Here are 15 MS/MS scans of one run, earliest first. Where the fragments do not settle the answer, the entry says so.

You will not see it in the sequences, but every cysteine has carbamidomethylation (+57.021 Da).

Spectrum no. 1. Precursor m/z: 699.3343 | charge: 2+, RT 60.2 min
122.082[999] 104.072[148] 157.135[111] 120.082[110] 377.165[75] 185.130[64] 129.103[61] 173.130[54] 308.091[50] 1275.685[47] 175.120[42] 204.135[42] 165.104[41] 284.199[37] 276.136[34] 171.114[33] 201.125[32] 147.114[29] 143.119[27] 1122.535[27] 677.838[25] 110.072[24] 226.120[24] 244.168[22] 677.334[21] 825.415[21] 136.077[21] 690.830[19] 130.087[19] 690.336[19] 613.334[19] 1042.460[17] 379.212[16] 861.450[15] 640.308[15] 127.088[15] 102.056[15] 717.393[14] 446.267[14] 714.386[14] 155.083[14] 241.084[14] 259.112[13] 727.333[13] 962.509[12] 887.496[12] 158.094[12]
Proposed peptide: FQCTFTGQPSPK
Est. probability: 90%
PTMs: only the fixed ones
Protein match: Kettin, putative (IscW_ISCW017764, B7PGA6)
Residues whose order the peaks leave open: F1-Q2, G7-S10
Annotation:
120.082,F immonium
129.103,y1-18
130.087,y1-17
147.114,y1
244.168,y2
259.112,b2-17
276.136,b2
613.334,y6
690.336,precursor-18(2+)
690.830,precursor-17(2+)
714.386,y7
861.450,y8
962.509,y9
1122.535,y10

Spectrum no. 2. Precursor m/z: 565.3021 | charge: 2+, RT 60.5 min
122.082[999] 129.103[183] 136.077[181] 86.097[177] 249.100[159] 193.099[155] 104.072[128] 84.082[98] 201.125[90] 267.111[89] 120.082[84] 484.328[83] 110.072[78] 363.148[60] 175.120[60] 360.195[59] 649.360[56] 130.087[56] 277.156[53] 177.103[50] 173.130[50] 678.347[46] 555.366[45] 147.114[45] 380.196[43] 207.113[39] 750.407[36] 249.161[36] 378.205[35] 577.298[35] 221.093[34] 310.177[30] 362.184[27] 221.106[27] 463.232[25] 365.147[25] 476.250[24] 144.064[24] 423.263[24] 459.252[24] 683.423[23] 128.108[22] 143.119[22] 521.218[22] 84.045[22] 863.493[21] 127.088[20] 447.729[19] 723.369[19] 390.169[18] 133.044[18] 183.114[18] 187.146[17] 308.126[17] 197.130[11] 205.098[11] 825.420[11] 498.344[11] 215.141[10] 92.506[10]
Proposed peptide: EHLTPEYLK
Est. probability: 99%
PTMs: none
Protein match: Glutathione S-transferase, putative (IscW_ISCW015490, B7QMX3)
Residues whose order the peaks leave open: E1-H2, P5-E6, Y7-L8
Annotation:
84.045,E-18 immonium
84.082,K-17 immonium
86.097,L/I immonium
110.072,H immonium
129.103,y1-18
130.087,y1-17
136.077,Y immonium
147.114,y1
249.100,b2-18
267.111,b2
362.184,b3-18
380.196,b3
390.169,internal PEY
423.263,y3
463.232,b4-18
649.360,y5
750.407,y6
863.493,y7

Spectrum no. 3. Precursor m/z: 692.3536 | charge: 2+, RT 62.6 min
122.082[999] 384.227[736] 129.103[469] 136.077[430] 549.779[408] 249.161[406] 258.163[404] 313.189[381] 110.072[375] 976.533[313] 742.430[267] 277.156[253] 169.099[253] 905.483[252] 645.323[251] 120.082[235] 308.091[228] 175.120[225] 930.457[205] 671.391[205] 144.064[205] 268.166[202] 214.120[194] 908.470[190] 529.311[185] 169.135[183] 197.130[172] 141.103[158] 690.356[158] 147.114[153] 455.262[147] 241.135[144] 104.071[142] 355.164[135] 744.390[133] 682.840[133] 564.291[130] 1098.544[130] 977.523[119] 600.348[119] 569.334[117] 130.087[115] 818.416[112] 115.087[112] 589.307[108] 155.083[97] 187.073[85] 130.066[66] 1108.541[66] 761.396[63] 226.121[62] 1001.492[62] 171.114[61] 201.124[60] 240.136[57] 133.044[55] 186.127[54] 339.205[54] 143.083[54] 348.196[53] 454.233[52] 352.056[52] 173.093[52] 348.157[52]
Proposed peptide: WVPAGEVGPNETK
Est. probability: 99%
PTMs: none
Residues whose order the peaks leave open: W1-V2, G5-E6, G8-T12
Annotation:
129.103,y1-18
130.087,y1-17
147.114,y1
258.163,a2
549.779,y11(2+)
645.323,y6
744.390,y7
930.457,y9
1001.492,y10
1098.544,y11

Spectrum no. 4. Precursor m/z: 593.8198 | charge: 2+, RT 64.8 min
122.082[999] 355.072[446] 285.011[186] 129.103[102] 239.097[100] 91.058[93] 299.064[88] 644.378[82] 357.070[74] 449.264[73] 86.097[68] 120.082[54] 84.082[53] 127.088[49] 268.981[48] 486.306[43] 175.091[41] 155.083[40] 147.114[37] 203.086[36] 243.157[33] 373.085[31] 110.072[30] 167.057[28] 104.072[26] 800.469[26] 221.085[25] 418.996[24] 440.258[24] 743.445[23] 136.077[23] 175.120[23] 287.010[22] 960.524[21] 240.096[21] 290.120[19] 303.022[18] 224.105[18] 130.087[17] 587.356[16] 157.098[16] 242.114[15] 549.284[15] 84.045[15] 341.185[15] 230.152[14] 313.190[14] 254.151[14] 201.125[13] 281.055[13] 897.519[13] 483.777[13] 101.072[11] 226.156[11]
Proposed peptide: AMSPGVGTPLRT
Est. probability: 90%
PTMs: none
Residues whose order the peaks leave open: A1-M2, P9-T12
Annotation:
86.097,L/I immonium
175.091,a2
203.086,b2
290.120,b3
440.258,y9-18(2+)
449.264,y9(2+)
483.777,y10-18(2+)
486.306,y4
587.356,y5
644.378,y6
743.445,y7
800.469,y8
897.519,y9

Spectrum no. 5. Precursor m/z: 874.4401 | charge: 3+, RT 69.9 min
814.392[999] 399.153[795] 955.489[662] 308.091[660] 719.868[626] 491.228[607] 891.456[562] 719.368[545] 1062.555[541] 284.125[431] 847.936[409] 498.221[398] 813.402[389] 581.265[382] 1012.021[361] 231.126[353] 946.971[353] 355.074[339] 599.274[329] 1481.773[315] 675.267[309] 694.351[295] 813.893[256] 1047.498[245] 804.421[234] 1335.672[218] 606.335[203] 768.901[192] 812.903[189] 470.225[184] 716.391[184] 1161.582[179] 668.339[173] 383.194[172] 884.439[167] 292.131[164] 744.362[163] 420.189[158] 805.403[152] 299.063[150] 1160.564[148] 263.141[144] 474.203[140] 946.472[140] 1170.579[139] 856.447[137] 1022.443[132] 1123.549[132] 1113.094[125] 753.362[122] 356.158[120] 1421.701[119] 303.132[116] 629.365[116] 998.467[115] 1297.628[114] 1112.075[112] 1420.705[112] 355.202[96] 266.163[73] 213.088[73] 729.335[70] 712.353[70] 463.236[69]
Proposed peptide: DPADVTIQSSAVPGPEAAVANEGNRR
Est. probability: 90%
PTMs: none
Protein match: Cuticular protein, putative (8026846, B7PA48)
Residues whose order the peaks leave open: D1-P2, P13-R26
Annotation:
213.088,b2
284.125,b3
303.132,internal QSS
355.202,internal SAVP
383.194,internal PADV
399.153,b4
470.225,a5
498.221,b5
581.265,b6-18
599.274,b6
694.351,b7-18
712.353,b7
719.368,y14(2+)
719.868,y14(2+) 13C
768.901,y15(2+)
804.421,y16(2+)
847.936,y17(2+)
891.456,y18(2+)
946.472,y19-18(2+)
946.971,y19-17(2+)
955.489,y19(2+)
1012.021,y20(2+)
1062.555,y21(2+)
1112.075,y22(2+)
1420.705,y14-17
1421.701,y14-17 13C

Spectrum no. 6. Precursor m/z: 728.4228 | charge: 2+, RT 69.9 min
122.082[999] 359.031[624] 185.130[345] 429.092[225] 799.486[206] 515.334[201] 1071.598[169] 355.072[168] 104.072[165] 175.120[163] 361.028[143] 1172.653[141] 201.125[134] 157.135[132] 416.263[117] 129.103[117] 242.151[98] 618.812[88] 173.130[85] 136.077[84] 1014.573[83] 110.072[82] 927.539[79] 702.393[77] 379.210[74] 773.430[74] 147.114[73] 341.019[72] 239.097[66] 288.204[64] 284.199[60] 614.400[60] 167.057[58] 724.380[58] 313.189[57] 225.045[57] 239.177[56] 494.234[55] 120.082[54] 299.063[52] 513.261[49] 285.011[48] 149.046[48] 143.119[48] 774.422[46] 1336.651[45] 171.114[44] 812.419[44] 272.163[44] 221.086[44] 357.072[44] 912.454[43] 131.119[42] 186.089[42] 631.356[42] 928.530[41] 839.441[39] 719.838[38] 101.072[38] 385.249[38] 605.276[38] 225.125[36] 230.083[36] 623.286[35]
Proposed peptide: IAVTGSQANVVQLR
Est. probability: 99%
PTMs: none
Residues whose order the peaks leave open: I1-A2, A8-N9
Annotation:
101.072,Q immonium
157.135,a2
175.120,y1
185.130,b2
272.163,internal AVT
284.199,b3
288.204,y2
313.189,internal NVV
385.249,b4
416.263,y3
515.334,y4
614.400,y5
799.486,y7
927.539,y8
1014.573,y9
1071.598,y10
1172.653,y11

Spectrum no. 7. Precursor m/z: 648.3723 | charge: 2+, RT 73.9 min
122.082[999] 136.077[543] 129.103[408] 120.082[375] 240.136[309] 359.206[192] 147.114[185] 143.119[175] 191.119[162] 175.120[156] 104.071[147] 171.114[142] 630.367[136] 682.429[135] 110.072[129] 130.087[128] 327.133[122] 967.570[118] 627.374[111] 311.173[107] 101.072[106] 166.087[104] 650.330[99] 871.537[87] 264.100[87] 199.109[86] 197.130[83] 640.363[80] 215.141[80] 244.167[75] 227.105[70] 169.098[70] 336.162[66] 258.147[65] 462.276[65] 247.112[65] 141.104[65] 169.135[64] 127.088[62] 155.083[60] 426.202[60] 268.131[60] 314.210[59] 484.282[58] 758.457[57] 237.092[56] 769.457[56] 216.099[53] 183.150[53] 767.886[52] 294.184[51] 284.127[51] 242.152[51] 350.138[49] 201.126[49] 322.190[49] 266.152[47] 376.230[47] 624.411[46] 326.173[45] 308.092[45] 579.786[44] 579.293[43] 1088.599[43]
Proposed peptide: GLSAPTSPIIPSR
Est. probability: 99%
PTMs: none
Residues whose order the peaks leave open: G1-L2, P5-T6, P8-I10, P11-S12
Annotation:
143.119,a2
171.114,b2
175.120,y1
240.136,b3-18
258.147,b3
311.173,b4-18
359.206,y3
376.230,y7-18(2+)
484.282,y9(2+)
682.429,y6
769.457,y7
967.570,y9

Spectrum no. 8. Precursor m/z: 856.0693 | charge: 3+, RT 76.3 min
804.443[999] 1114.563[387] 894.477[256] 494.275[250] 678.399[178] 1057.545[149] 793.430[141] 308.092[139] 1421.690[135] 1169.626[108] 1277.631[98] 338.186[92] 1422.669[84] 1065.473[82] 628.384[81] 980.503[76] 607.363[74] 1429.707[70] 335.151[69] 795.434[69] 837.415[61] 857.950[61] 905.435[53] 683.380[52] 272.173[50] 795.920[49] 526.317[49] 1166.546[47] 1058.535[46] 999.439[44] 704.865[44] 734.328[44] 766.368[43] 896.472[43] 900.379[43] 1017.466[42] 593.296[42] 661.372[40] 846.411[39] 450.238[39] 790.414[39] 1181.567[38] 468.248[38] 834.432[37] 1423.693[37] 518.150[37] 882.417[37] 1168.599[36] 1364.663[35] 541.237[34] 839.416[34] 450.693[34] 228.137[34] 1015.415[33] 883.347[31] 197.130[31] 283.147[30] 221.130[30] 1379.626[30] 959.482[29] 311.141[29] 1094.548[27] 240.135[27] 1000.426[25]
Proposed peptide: QEKGDESGSVQGSYGYTDALGVYR
Est. probability: 99%
PTMs: none
Protein match: Structural constituent of cuticle, putative (IscW_ISCW016958, B7PBS2)
Residues whose order the peaks leave open: Q1-V10, Y23-R24
Annotation:
228.137,internal VQ
335.151,b6-18(2+)
338.186,y2
450.693,b9-18(2+)
494.275,y4
541.237,b5-17
607.363,y5
661.372,y6-17
678.399,y6
766.368,y14-18(2+)
793.430,y7
894.477,y8
900.379,b9-18
999.439,b10-18
1000.426,b10-17
1017.466,b10
1057.545,y9
1065.473,b21(2+)
1114.563,y10
1277.631,y11
1364.663,y12
1421.690,y13

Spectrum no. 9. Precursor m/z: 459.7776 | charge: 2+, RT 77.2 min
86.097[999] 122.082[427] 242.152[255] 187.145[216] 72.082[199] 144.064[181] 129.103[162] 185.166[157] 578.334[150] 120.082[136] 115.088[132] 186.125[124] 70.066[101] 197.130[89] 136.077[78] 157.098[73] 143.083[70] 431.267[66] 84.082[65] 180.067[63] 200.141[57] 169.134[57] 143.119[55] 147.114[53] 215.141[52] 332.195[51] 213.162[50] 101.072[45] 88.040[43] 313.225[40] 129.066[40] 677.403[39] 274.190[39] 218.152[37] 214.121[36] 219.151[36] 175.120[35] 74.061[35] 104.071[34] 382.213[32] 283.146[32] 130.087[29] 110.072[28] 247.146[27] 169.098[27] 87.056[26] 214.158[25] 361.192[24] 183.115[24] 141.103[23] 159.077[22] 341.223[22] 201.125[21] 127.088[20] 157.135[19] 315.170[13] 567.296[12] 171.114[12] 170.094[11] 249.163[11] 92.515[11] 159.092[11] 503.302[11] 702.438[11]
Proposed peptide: AGLVFVNAK
Est. probability: 99%
PTMs: none
Protein match: Heat shock protein, putative (IscW_ISCW023475, B7QJZ5)
Residues whose order the peaks leave open: A1-G2
Annotation:
72.082,V immonium
84.082,K-17 immonium
86.097,L/I immonium
87.056,N immonium
101.072,a2
120.082,F immonium
129.066,b2
129.103,y1-18
130.087,y1-17
143.119,internal GL-28
147.114,y1
171.114,internal GL
185.166,internal LV-28
186.125,internal VN-28
200.141,y2-18
201.125,y2-17
213.162,internal LV
214.121,internal VN
214.158,a3
218.152,y2
219.151,internal VF-28
242.152,b3
247.146,internal VF
313.225,a4
315.170,y3-17
332.195,y3
341.223,b4
361.192,internal FVN
431.267,y4
578.334,y5
677.403,y6

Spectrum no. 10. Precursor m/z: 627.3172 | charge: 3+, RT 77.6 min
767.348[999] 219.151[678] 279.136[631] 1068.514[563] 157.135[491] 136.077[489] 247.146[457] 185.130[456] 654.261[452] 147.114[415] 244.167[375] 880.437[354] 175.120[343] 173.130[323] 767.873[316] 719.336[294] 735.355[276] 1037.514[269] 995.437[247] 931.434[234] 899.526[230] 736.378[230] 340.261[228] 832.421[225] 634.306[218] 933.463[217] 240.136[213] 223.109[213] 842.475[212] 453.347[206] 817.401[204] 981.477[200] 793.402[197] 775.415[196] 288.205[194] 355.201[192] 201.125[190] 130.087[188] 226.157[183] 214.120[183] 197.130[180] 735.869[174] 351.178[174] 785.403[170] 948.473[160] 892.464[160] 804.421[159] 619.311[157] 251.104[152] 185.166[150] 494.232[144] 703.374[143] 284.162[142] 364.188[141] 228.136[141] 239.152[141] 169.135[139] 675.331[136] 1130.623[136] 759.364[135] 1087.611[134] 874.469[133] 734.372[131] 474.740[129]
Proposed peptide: VFVGGLGDNM(ox)AKEELER
Est. probability: 90%
PTMs: oxidation on M10
Protein match: Alternative splicing factor SRp20/9G8, putative (IscW_ISCW006983, B7PWM5)
Residues whose order the peaks leave open: V1-F2, G4-M10, A11-K12, E13-E16
Annotation:
175.120,y1
219.151,a2
247.146,b2
675.331,y5
735.869,y14-64(2+)
767.873,y14(2+)
785.403,y15-64(2+)
817.401,y15(2+)
874.469,y7
Apparently also in the isolation window: LASTILCMSEK, charge 2, m/z 626.82; its peaks: y1 147.114, b2 185.130, y4 494.232, y5 654.261, y6 767.348, y7 880.437, y8 981.477, y9 1068.514

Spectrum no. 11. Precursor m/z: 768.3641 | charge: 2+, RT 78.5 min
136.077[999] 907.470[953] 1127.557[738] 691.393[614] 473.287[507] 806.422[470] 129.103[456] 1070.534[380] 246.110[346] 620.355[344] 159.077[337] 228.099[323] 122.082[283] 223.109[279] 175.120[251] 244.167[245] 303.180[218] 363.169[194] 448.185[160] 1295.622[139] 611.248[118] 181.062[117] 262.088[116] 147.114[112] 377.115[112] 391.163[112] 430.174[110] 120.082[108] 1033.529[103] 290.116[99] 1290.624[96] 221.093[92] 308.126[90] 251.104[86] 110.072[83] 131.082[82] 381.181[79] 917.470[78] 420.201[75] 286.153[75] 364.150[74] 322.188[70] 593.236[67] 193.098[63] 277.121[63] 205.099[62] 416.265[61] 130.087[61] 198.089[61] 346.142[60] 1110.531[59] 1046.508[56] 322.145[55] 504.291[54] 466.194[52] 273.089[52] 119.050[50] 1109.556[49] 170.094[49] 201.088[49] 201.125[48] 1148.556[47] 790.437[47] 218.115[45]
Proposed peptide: TGSYGYTDAFGIQR
Est. probability: 99%
PTMs: none
Protein match: Cuticle protein, putative (IscW_ISCW016309, B7P5Q4)
Residues whose order the peaks leave open: T1-G2
Annotation:
120.082,F immonium
131.082,a2
136.077,Y immonium
159.077,b2
175.120,y1
193.098,internal YG-28
205.099,internal FG
218.115,a3
221.093,internal YG
223.109,internal SY-28
228.099,b3-18
246.110,b3
251.104,internal SY
286.153,y2-17
290.116,internal GSY-18
303.180,y2
308.126,internal GSY
391.163,b4-18
416.265,y3
448.185,b5-18
466.194,b5
473.287,y4
611.248,b6-18
620.355,y5
691.393,y6
806.422,y7
907.470,y8
1070.534,y9
1110.531,y10-17
1127.557,y10
1290.624,y11

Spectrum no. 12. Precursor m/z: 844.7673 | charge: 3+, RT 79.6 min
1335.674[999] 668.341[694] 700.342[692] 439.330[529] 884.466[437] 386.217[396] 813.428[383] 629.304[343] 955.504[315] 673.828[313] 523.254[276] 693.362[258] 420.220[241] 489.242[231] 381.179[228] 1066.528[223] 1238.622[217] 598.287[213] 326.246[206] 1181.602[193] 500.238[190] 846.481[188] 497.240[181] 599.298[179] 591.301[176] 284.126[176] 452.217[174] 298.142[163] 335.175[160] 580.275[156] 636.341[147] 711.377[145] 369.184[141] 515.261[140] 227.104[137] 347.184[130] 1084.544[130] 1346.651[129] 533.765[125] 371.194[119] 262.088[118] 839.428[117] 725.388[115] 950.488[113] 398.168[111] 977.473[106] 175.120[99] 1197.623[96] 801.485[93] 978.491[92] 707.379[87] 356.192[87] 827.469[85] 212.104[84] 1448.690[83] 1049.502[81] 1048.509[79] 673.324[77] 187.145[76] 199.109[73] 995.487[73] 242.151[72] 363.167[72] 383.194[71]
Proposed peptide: NPADVTIQSSALPGPEAAIANEPNR
Est. probability: 99%
PTMs: none
Protein match: Cuticular protein, putative (IscW_ISCW017291, B7PA49)
Residues whose order the peaks leave open: N1-P2, A3-D4, S9-A11, P15-E16, P23-N24
Annotation:
175.120,y1
199.109,internal PE-28
212.104,b2
227.104,internal PE
242.151,internal IQ
284.126,internal PAD
298.142,internal PEA
381.179,internal PGPE
383.194,internal PADV
386.217,y3
398.168,b4
452.217,internal PGPEA
497.240,b5
515.261,y4
523.254,internal PGPEAA
580.275,b6-18
591.301,y11(2+)
598.287,b6
629.304,y5
668.341,y13(2+)
693.362,b7-18
700.342,y6
711.377,b7
813.428,y7
839.428,b8
884.466,y8
955.504,y9
995.487,b10-18
1066.528,b11-18
1084.544,b11
1181.602,y11
1197.623,b12
1238.622,y12
1335.674,y13

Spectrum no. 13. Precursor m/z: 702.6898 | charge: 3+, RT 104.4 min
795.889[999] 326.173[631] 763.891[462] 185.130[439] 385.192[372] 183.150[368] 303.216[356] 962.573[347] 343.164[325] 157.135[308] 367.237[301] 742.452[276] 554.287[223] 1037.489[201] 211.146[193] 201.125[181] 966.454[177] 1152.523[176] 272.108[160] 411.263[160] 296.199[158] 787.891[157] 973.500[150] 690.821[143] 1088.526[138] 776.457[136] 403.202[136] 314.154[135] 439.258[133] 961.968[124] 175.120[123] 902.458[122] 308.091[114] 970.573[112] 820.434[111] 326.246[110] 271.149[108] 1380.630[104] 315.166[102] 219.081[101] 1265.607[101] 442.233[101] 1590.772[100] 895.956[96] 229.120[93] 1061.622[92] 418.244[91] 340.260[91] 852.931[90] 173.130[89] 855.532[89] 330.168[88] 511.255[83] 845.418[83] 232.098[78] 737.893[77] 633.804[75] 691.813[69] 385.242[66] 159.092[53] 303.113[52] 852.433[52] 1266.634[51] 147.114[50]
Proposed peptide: IAMSIPIDIDAGMNM(ox)VDRK
Est. probability: 55%
Other possibilities: IAMSIPIDIDAGM(ox)NMVDRK (40%)
Localization is not certain.
Protein match: Putative vitellogenin-1 (A0A4D5RFE2)
Annotation under the best match:
147.114,y1
157.135,a2
185.130,b2
303.113,internal GMN
303.216,y2
326.173,internal PID
385.192,b4-18
403.202,b4
411.263,internal SIPI
418.244,y3
439.258,internal IPID
554.287,internal PIDID
690.821,y12(2+)
763.891,y14-64(2+)
795.889,y14(2+)
820.434,y15-64(2+)
852.433,y15(2+)
852.931,y15(2+) 13C
895.956,y16(2+)
902.458,y8-64
966.454,y8
973.500,y9-64
1037.489,y9
1088.526,y10-64
1152.523,y10
1265.607,y11
1380.630,y12
1590.772,y14

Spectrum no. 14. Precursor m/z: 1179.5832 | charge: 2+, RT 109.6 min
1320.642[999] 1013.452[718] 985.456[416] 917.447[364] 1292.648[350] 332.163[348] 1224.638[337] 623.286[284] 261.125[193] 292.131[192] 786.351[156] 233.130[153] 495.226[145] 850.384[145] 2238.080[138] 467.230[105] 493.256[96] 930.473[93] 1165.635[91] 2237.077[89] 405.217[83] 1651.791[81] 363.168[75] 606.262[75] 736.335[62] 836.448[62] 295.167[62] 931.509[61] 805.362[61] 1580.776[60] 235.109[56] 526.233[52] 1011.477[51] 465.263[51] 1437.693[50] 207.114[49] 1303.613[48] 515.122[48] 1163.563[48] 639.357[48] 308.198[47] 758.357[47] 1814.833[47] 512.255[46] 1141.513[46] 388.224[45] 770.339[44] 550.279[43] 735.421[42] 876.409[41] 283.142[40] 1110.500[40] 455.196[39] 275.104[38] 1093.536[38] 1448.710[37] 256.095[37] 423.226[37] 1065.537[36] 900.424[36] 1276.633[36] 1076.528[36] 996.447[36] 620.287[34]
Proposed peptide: (pyro)-QVWVNCQLALSSLAGQEGCVR
Est. probability: 90%
PTMs: cyclisation to pyroglutamate on the N-terminus
Protein match: Hemelipoglycoprotein, putative (IscW_ISCW012424, B7QGE3)
Residues whose order the peaks leave open: Q1-C6, Q7-L8, S12-L13, G15-Q16, E17-R21
Annotation:
620.287,y5
770.339,b6
805.362,y7
876.409,y8
1011.477,b8
1065.537,y19-18(2+)
1076.528,y10
1163.563,y11
1276.633,y12

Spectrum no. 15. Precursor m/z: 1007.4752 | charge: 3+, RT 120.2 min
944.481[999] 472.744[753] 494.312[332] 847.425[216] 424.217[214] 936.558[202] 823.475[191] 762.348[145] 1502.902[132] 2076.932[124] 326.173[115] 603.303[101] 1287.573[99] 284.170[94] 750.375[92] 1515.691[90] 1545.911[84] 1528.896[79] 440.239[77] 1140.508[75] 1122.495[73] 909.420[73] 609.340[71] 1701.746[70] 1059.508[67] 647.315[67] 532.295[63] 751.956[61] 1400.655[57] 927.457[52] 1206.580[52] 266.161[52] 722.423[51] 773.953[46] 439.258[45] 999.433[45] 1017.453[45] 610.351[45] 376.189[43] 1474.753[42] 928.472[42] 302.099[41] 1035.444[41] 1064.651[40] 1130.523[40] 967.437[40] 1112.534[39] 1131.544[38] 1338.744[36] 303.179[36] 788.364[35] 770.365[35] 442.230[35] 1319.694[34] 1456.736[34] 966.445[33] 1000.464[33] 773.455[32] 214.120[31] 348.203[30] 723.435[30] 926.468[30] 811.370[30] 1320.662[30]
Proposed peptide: RLFDDDFGSSFLDGELFDPPFYHQR
Est. probability: 99%
PTMs: none
Residues whose order the peaks leave open: R1-D4, G14-E15, Q24-R25
Annotation:
302.099,internal DGE
303.179,y2
376.189,internal LFD
424.217,y6(2+)
440.239,y3
472.744,y7(2+)
532.295,b4
603.303,y4
647.315,b5
750.375,y5
762.348,b6
770.365,internal PPFYHQ
847.425,y6
909.420,b7
927.457,y7-17
944.481,y7
966.445,b8
1059.508,y8
1122.495,b10-18
1140.508,b10
1206.580,y9
1287.573,b11
1400.655,b12
1515.691,b13
1701.746,b15
2076.932,b18

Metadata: Species listed for the study: Ixodes scapularis and Oryctolagus cuniculus. Experimental condition: extract: urea protein extract, trypsin digest. Protease used: trypsin. Instrument of acquisition: Q Exactive HF.